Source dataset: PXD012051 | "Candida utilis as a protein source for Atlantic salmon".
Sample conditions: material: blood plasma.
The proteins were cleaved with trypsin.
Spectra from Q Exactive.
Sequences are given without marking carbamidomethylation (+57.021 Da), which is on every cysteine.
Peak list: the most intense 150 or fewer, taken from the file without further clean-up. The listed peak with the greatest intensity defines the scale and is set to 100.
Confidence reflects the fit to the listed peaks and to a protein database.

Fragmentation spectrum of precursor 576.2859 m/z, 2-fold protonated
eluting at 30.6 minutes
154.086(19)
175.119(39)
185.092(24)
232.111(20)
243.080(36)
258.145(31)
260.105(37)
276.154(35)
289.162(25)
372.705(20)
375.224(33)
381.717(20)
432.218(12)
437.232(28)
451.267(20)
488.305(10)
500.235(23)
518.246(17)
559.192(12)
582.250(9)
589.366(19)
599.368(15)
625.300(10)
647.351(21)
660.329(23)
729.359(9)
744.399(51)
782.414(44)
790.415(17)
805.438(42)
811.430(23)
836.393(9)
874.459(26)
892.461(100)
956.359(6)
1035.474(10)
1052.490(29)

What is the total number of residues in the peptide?
10 residues.

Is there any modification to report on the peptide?
None.

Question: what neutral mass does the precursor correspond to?
It comes to 1150.557 Da, via (m/z − 1.00728) × 2.

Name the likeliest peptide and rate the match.
1. VCSSETLVEK: 0.99

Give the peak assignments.
a(2)+ = 232.111, y(2)-H2O+ = 258.145, b(2)+ = 260.105, y(2)+ = 276.154, y(3)+ = 375.224, y(4)+ = 488.305, y(9)-NH3++ = 518.246, y(7)+ = 805.438, y(8)-H2O+ = 874.459, y(8)+ = 892.461, y(9)-NH3+ = 1035.474, y(9)+ = 1052.490

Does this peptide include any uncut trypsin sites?
Missed sites: 0.